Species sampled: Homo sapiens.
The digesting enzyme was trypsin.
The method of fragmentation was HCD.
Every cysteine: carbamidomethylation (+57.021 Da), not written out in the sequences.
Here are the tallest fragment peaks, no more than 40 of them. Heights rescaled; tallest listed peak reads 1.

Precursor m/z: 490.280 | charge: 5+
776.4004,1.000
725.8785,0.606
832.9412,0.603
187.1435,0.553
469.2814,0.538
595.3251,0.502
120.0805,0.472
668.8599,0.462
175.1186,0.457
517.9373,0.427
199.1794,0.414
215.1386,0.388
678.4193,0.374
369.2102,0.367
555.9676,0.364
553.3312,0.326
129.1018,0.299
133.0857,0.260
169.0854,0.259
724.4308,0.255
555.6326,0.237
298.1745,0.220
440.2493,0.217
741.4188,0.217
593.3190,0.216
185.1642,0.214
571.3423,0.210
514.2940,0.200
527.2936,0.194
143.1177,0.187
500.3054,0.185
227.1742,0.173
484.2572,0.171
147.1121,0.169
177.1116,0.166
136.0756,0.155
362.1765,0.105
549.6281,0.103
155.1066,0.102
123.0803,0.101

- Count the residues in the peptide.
  It contains 22 residues.

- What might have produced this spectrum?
  TLTAIAVILTNFHDGRPLPIER
Confidence: 0.99
Other contenders: -

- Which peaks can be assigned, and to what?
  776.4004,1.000 [y13^2]
725.8785,0.606 [y12^2]
832.9412,0.603 [y14^2]
187.1435,0.553 [a2]
469.2814,0.538 [y8^2]
595.3251,0.502 [y10^2]
120.0805,0.472 [imm. F]
668.8599,0.462 [y11^2]
175.1186,0.457 [y1]
517.9373,0.427 [y13^3]
199.1794,0.414 [int. IL-CO]
215.1386,0.388 [b2]
678.4193,0.374 [?]
369.2102,0.367 [b4-H2O]
555.9676,0.364 [y14^3 13C]
553.3312,0.326 [b6-H2O]
129.1018,0.299 [?]
133.0857,0.260 [?]
169.0854,0.259 [?]
724.4308,0.255 [y6]
555.6326,0.237 [y14^3]
298.1745,0.220 [b3-H2O]
440.2493,0.217 [?]
741.4188,0.217 [?]
593.3190,0.216 [y15^3]
185.1642,0.214 [?]
571.3423,0.210 [b6]
514.2940,0.200 [y4]
527.2936,0.194 [?]
143.1177,0.187 [?]
500.3054,0.185 [b5]
227.1742,0.173 [int. IL]
484.2572,0.171 [y12^3]
147.1121,0.169 [?]
177.1116,0.166 [?]
136.0756,0.155 [?]
362.1765,0.105 [?]
549.6281,0.103 [?]
155.1066,0.102 [?]
123.0803,0.101 [?]

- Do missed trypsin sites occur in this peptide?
  Missed sites: 0.

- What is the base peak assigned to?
  m/z 776.4004 = y13^2; the last 13 residues (TNFHDGRPLPIER), charge 2+.

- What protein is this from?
  Helicase-like transcription factor (HLTF, Q14527), residues 301 to 322.